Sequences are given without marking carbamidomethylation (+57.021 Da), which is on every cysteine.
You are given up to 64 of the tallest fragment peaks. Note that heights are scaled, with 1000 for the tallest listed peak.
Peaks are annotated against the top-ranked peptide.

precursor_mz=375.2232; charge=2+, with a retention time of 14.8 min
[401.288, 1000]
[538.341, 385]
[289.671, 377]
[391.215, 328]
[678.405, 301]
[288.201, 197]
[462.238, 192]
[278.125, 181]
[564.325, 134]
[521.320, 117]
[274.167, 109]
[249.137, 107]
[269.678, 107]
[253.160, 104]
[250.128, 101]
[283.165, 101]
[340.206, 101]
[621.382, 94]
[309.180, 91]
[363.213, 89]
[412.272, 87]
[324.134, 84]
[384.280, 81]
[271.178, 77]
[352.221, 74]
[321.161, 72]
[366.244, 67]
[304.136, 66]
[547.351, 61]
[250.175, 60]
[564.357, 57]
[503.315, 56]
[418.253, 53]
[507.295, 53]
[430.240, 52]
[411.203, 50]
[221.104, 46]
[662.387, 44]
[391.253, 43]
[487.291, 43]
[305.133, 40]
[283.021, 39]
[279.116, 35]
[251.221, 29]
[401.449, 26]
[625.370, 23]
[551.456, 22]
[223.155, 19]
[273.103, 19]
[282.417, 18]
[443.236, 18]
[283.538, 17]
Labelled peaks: 288.20 -> y2, 401.29 -> y3, 538.34 -> y4, 269.68 -> y4^2, 621.38 -> y5, 678.41 -> y6, 462.24 -> b5, 271.18 -> y2-17, 521.32 -> y4-17, 221.10 -> T[Dehydrated]H internal, 278.13 -> GT[Dehydrated]H internal
Ranking:
#1 AGT[Dehydrated]HLIR (confidence 90%)
Formula: C33H56N12O8 | Calculated monoisotopic mass: 748.4344 Da | Precursor error: -3.4 ppm | Taxon: Caulobacter vibrioides | Neutral mass: 748.432 Da

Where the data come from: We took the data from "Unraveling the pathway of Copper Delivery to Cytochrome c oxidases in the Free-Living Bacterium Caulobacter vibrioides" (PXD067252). The sample under study is from Caulobacter vibrioides NA1000. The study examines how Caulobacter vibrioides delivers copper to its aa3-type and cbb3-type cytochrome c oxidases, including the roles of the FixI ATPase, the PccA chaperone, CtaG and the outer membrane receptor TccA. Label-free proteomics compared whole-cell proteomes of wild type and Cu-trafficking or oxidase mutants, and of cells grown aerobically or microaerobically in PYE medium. Recorded for this sample: strain: NA1000; material: whole cells. Protease: trypsin. Source instrument: timsTOF Pro.